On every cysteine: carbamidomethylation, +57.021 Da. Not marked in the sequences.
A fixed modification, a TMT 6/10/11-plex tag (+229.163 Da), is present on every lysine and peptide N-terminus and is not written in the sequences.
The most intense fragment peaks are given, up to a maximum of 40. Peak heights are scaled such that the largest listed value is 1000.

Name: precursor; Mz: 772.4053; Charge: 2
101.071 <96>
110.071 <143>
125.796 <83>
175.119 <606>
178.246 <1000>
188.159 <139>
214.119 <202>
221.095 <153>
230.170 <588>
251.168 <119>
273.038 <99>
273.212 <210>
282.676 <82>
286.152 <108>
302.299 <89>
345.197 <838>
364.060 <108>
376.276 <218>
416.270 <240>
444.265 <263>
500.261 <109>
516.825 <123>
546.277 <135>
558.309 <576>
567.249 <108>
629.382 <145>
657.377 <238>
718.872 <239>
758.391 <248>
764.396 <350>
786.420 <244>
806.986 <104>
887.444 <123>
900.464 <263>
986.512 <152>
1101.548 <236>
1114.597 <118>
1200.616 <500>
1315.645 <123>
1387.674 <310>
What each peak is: 175.119 (y1) | 758.391 (y6) | 345.197 (b1) | 444.265 (b2) | 558.309 (b3) | 657.377 (b4) | 786.420 (b5) | 900.464 (b6) | 286.152 (y2-NH3) | 416.270 (a2) | 629.382 (a4) | 101.071 (imm(Q)) | 230.170 (whole tag)
Candidate: DVNVENVNQQR (confidence 99%)
PTMs: only the fixed ones
Molecular formula: C60[13C]4H107N20[15N]O23
Theoretical neutral mass: 1542.7953 Da
Precursor error: +0.5 ppm
Share of listed intensity explained: 45%
Cleavages seen: 7 of 10
Source protein: Microsomal triglyceride transfer protein large subunit (MTTP, P55157)
Location: 86-96
Observed mass: 1542.796 Da
Stretches of unproven order: V7-Q10

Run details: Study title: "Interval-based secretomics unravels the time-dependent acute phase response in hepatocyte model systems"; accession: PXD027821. The origin of the sample is Homo sapiens. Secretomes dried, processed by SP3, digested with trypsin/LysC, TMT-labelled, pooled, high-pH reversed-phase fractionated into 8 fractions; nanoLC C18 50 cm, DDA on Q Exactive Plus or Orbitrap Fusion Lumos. Conditions of this sample: material: secretome (cell culture supernatant). The proteins were cleaved with trypsin.